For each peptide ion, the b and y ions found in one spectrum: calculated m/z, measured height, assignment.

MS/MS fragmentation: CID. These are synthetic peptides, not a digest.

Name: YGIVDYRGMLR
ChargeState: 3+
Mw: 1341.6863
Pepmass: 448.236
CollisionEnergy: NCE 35
mz: [175.1190, 221.0921, 238.6361, 288.2030, 316.6867, 334.1761, 398.2184, 433.2445, 434.2216, 455.7318, 476.2650, 505.2660, 548.2715, 561.8080, 584.7946, 590.3188, 632.3661]
h: [2, 13, 1, 1, 1, 11, 100, 10, 4, 11, 3, 54, 30, 48, 3, 54, 1]
ann: ["y(1)", "b(2)", "y(4)^2", "y(2)", "y(5)^2", "b(3)", "y(6)^2", "b(4)", "b(7)^2", "y(7)^2", "y(4)", "y(8)^2", "b(5)", "y(9)^2", "b(10)^2", "y(10)^2", "y(5)"]

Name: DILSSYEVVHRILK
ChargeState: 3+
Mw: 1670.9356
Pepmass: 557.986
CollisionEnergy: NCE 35
mz: [187.1441, 229.1183, 260.1969, 265.1947, 342.2024, 373.2809, 383.2583, 429.2344, 497.3138, 516.2664, 529.3820, 578.8455, 622.3615, 650.3383, 665.8775, 666.4410, 679.3297, 706.8802, 763.4223, 765.5094, 778.9616, 808.3723, 864.5778, 907.4407, 993.6204, 1006.5092, 1143.5681]
h: [1, 43, 1, 1, 11, 1, 1, 4, 2, 1, 5, 5, 11, 1, 90, 100, 1, 1, 2, 1, 1, 1, 1, 1, 1, 1, 1]
ann: ["y(3)^2", "b(2)", "y(2)", "y(4)^2", "b(3)", "y(3)", "y(6)^2", "b(4)", "y(8)^2", "b(5)", "y(4)", "y(9)^2", "y(10)^2", "b(11)^2", "y(11)^2", "y(5)", "b(6)", "b(12)^2", "b(13)^2", "y(6)", "y(13)^2", "b(7)", "y(7)", "b(8)", "y(8)", "b(9)", "b(10)"]

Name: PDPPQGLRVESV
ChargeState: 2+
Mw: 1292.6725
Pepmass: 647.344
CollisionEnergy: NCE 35
mz: [205.1183, 213.0870, 310.1397, 334.1609, 380.2216, 407.1925, 431.2325, 433.2293, 444.2509, 480.7667, 492.7773, 535.2511, 541.3036, 545.2880, 588.8040, 589.3304, 592.2725, 598.8171, 702.4145, 705.3566, 759.4359, 861.4577, 887.4945, 960.5261, 984.5472, 1081.6000, 1089.5687, 1176.6007, 1196.6270]
h: [1, 1, 1, 1, 1, 1, 1, 1, 1, 1, 2, 1, 100, 2, 1, 1, 1, 1, 1, 1, 1, 1, 1, 1, 2, 3, 1, 1, 1]
ann: ["y(2)", "b(2)", "b(3)", "y(3)", "y(7)^2", "b(4)", "b(8)^2", "y(4)", "y(8)^2", "b(9)^2", "y(9)^2", "b(5)", "y(10)^2", "b(10)^2", "b(11)^2", "y(5)", "b(6)", "y(11)^2", "y(6)", "b(7)", "y(7)", "b(8)", "y(8)", "b(9)", "y(9)", "y(10)", "b(10)", "b(11)", "y(11)"]